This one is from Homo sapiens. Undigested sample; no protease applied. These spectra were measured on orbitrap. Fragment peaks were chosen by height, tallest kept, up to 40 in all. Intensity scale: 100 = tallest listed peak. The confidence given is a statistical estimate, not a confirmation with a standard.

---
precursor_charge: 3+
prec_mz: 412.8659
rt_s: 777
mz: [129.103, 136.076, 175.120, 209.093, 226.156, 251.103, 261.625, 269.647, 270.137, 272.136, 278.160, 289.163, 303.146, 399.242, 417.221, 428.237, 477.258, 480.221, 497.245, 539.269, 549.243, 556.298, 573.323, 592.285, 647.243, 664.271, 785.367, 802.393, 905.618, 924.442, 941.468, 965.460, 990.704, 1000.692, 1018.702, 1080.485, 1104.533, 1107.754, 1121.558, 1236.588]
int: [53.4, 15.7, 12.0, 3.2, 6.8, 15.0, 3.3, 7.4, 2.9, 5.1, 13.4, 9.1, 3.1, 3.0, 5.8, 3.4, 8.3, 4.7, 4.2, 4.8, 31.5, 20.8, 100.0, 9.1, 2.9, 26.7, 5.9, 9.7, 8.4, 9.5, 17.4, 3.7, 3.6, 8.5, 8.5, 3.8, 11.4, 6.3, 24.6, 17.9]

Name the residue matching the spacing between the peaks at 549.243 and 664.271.
Gap 115.028: aspartate (D), residue mass 115.027.

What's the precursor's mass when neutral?
The expression (m/z − 1.00728) × 3 evaluates to 1235.576 Da.

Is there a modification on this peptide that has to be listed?
No modification to report.

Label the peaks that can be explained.
y1 +R = 175.120 | y2 +N = 289.163 | y4 +QR = 573.323 | y6 +ND = 802.393 | y8 +YR = 1121.558 | b4 = 549.243 | b5 +D = 664.271 | y2-NH3 = 272.136 | y3-NH3 = 428.237 | y4-NH3 = 556.298 | y6-NH3 = 785.367 | y7-NH3 = 941.468 | y8-NH3 = 1104.533 | b5-NH3 = 647.243 | a2 = 251.103 | p = 1236.588 | immonium Y = 136.076

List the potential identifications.
DYRNDQRNR - confident

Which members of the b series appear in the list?
b4 and b5.

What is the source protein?
TATA-binding protein-associated factor 2N (TAF15, Q92804), residues 582 to 590.

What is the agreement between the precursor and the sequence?
The calculated m/z comes out at 412.8658, for an error of +0.3 ppm.

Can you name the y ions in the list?
y1, y2, y4, y6 and y8.